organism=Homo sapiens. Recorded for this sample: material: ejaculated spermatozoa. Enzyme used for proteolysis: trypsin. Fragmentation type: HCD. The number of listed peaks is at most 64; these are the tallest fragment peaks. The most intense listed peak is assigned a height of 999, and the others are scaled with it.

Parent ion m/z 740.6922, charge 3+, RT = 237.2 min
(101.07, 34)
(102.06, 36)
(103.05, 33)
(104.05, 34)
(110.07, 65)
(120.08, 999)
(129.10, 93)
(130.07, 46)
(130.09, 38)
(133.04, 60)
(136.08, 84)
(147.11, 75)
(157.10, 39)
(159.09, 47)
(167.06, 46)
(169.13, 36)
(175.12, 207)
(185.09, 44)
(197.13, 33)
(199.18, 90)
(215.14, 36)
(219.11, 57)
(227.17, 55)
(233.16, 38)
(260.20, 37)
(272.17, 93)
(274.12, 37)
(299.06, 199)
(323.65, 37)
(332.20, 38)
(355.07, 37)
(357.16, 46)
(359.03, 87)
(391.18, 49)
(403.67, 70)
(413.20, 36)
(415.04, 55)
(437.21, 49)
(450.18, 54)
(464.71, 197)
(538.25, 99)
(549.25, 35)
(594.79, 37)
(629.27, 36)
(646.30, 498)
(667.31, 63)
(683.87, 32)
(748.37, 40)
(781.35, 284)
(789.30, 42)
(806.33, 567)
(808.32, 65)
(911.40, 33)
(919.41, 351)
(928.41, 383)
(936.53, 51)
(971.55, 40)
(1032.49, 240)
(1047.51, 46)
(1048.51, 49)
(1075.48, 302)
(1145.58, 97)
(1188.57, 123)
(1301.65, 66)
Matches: {"HAEVTENFFILIC(cam)PVC(cam)DR": "99%"}
Chemical formula: C98H150N26O29S2; Precursor mass error: +2.0 ppm; Intensity explained: 77%; Bonds covered: 12 of 17; Residues the ladder does not order: H1-V4, T5-E6, C16-D17
Peak identities: Imm-E (102.06) | Imm-H (110.07) | Imm-F (120.08) | Imm-C(cam) (133.04) | int(PV-CO) (169.13) | y1+ (175.12) | int(PV) (197.13) | int(IL-CO) (199.18) | b4++ (219.11) | int(IL) (227.17) | int(IC(cam)) (274.12) | y5++ (323.65) | int(C(cam)PV) (357.16) | b7++ (391.18) | y6++ (403.67) | b4+ (437.21) | y3+ (450.18) | b8++ (464.71) | b9++ (538.25) | y4+ (549.25) | b10++ (594.79) | y5-NH3+ (629.27) | y5+ (646.30) | b6+ (667.31) | b7+ (781.35) | y6-NH3+ (789.30) | y6+ (806.33) | y7+ (919.41) | b8+ (928.41) | y8+ (1032.49) | b9+ (1075.48) | y9+ (1145.58) | b10+ (1188.57) | b11+ (1301.65)